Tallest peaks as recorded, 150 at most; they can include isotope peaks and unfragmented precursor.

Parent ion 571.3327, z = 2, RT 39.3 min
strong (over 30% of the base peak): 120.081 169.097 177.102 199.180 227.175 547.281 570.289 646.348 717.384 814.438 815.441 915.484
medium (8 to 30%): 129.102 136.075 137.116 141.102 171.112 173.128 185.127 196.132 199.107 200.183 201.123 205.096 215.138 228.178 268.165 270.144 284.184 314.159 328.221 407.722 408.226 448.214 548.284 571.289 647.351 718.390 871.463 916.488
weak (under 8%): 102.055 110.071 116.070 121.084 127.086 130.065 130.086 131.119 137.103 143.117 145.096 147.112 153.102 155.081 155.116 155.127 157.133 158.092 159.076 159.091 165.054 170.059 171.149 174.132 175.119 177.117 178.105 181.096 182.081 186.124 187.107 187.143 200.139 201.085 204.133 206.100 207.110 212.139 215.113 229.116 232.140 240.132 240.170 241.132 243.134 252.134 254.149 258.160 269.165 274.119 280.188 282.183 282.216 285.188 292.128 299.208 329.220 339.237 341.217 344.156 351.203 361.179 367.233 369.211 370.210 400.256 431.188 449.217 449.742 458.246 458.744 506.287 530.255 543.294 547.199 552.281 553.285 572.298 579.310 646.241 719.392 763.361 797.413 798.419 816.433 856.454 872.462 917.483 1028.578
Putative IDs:
1. LITPAVVSE(+57.02)R, 70%
Precursor neutral mass: 1140.651 Da
Assignments: 175.12 -> y1 +R, 361.18 -> y2 +E(+57.02), 448.21 -> y3 +S, 547.28 -> y4 +V, 646.35 -> y5 +V, 717.38 -> y6 +A, 814.44 -> y7 +P, 407.72 -> y7^2, 915.48 -> y8 +T, 458.25 -> y8^2, 227.18 -> b2 +LI, 328.22 -> b3 +T, 158.09 -> y1-NH3, 344.16 -> y2-NH3, 431.19 -> y3-NH3, 530.26 -> y4-NH3, 797.41 -> y7-NH3, 199.18 -> a2, 141.10 -> int PA-CO, 143.12 -> int AV-CO, 169.10 -> int PA, 171.11 -> int AV, 181.10 -> int TP-H2O, 187.11 -> int VS, 187.14 -> int IT-CO, 199.11 -> int TP, 215.14 -> int IT, 252.13 -> int TPA-H2O, 268.17 -> int PAV, 270.14 -> int TPA, 367.23 -> int PAVV, 369.21 -> int TPAV, 200.18 -> a2 M+1, 228.18 -> b2 M+1, 370.21 -> int TPAV M+1, 408.23 -> y7^2 M+1, 449.22 -> y3 M+1, 458.74 -> y8^2 M+1, 548.28 -> y4 M+1, 647.35 -> y5 M+1, 718.39 -> y6 M+1, 719.39 -> y6 M+2, 798.42 -> y7-NH3 M+1, 815.44 -> y7 M+1, 916.49 -> y8 M+1, 917.48 -> y8 M+2

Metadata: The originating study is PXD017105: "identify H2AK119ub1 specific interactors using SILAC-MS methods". The specimen is from Homo sapiens. Sample conditions: strain: HEK293T; material: nuclear extract pull-down; extract: mononucleosome pull-down, in-gel digest; bait: H2AK119ub1 mononucleosome and unmodified H2A mononucleosome mixed. The peptides come from proteins digested with trypsin. Instrument: Q Exactive; fragmentation: HCD.